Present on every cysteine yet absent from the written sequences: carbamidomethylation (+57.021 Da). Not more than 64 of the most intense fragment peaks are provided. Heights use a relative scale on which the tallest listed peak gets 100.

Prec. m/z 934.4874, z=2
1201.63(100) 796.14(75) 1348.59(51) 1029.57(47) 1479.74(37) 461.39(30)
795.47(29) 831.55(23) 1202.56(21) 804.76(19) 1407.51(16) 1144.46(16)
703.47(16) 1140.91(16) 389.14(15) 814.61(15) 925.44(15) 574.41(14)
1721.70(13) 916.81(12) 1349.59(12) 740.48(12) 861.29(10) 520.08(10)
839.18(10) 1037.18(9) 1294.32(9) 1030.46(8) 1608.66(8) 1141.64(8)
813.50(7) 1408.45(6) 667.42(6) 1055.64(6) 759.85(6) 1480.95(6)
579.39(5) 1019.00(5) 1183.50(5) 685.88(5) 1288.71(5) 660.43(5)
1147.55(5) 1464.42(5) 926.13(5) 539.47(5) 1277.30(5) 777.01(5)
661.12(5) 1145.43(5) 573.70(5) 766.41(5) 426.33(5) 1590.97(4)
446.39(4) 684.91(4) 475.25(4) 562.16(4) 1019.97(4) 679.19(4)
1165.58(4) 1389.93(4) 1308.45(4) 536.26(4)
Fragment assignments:
461.39,y4
574.41,y5 +I
703.47,y6 +E
831.55,y7 +Q
1029.57,y9 +VV
1144.46,y10 +D
1201.63,y11 +G
1348.59,y12 +F
1479.74,y13 +M
740.48,y13^2+
804.76,y14^2+ +Q
389.14,b3 +FIQ
520.08,b4 +M
667.42,b5 +F
839.18,b7 +GD
1165.58,b10 +VVQ
1294.32,b11 +E
1407.51,b12 +I
1721.70,b15 +GKE
813.50,y7-18
1183.50,y11-18
795.47,y14-18^2+
1147.55,b10-18
861.29,y15^2+ or b15^2+
925.44,p-18^2+
1030.46,y9 M+1
1145.43,y10 M+1
1202.56,y11 M+1
1349.59,y12 M+1
1408.45,b12 M+1
Call: FIQMFGDVVQEIGKEK [99%]
PTMs: none
Molecular formula: C85H134N20O25S
Error: +2.8 ppm
Matched intensity: 68%
Bond coverage: 11 of 15
Observed mass: 1866.960 Da

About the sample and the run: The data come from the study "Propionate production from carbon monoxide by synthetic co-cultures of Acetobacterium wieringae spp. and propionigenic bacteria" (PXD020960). Species in the dataset: Acetobacterium wieringae and Anaerotignum neopropionicum DSM 3847. Recorded for this sample: strain: Acetobacterium wieringae strain JM + Anaerotignum neopropionicum DSM 3847; material: cell pellet; treatment: carbon monoxide with 20 mM acetate; medium: basal medium with 1 mM formate, 0.1 g/L yeast extract, 20 mM acetate, CO/N2/CO2 (50:30:20) headspace; time: day 4; extract: SDS lysate, in-gel trypsin digest; fraction: gel slice 1. Protease used: trypsin. Recorded with CID fragmentation (instrument: LTQ Orbitrap). The fragment scans are low resolution (about ±0.5 m/z).